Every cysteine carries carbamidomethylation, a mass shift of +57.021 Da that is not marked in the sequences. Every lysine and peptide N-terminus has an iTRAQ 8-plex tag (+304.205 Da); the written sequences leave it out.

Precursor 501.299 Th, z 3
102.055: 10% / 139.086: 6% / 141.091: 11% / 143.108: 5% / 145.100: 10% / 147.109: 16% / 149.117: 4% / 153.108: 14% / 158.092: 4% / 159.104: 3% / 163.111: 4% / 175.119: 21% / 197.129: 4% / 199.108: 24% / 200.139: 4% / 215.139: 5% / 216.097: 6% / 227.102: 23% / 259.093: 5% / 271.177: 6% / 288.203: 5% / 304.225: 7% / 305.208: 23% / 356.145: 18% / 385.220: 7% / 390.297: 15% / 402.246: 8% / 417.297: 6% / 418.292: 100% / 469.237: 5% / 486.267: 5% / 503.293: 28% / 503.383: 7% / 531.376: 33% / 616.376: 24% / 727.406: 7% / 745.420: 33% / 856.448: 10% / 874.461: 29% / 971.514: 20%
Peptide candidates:
- ILPEEITNLR 0.99
Mods: only the fixed ones; Chemical formula: C60[13C]7H116N17[15N]O20; Calculated monoisotopic mass: 1500.8818 Da; Share of listed intensity explained: 76%; Cleavages seen: 9 of 9; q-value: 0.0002; Observed mass: 1500.875 Da
Labelled peaks: imm E at 102.055, y1-NH3 at 158.092, y1 at 175.119, internal IT-H2O at 197.129, internal PE-CO at 199.108, internal IT at 215.139, internal TN at 216.097, internal PE at 227.102, internal EE at 259.093, y2-NH3 at 271.177, y2 at 288.203, internal PEE at 356.145, y3-NH3 at 385.220, y3 at 402.246, b1 at 418.292, y4 at 503.293, a2 at 503.383, b2 at 531.376, y5 at 616.376, y6-H2O at 727.406, y6 at 745.420, y7-H2O at 856.448, y7 at 874.461, y8 at 971.514

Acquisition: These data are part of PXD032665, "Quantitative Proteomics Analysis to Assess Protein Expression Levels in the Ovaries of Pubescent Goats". Species of origin: Capra hircus. Experimental condition: strain: Anhui white goat; material: ovary; itraq mix: prepubertal and pubertal ovaries. The digestion used trypsin. The data come from Q Exactive HF.